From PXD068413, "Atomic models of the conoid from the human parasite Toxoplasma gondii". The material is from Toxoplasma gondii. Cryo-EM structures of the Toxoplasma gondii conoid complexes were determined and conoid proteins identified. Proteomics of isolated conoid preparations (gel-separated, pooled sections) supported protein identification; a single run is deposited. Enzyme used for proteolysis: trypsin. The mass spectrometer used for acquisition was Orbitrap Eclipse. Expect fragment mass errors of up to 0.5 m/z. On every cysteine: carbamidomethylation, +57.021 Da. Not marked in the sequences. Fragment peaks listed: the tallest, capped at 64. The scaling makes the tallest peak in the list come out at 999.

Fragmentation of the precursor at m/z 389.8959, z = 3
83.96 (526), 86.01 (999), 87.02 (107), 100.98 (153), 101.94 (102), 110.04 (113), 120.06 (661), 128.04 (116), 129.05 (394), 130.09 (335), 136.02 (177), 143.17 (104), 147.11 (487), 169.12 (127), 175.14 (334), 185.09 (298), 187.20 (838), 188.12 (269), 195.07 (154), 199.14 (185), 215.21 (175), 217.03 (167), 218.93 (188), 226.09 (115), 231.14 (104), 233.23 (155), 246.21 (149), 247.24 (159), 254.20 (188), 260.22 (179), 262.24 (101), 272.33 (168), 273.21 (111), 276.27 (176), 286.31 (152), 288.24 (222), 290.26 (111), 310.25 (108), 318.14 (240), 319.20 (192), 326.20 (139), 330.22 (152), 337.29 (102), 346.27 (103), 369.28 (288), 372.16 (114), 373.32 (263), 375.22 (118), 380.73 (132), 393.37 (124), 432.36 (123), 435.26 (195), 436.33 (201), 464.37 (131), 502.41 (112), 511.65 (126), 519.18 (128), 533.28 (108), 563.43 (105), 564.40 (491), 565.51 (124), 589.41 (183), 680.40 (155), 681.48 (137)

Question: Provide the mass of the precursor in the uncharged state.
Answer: It is 1166.666 Da, since (m/z − 1.00728) × 3 gives that value.

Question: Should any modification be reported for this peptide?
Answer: No, nothing to report.

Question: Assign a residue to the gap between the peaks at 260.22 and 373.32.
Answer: The observed gap, 113.10, agrees with the residue mass of leucine or isoleucine (L/I), 113.08.

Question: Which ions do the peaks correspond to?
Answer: 147.11 y1 | 260.22 y2 | 373.32 y3 | 187.20 y3 2+ | 589.41 y5 | 369.28 b3 | 290.26 b5 2+ | 129.05 y1-H2O | 195.07 b2-H2O | 185.09 a2 or b3 2+ | 502.41 y4 or b9-H2O 2+ | 86.01 imm. L/I

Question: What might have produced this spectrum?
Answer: DPRPLSEILK - secure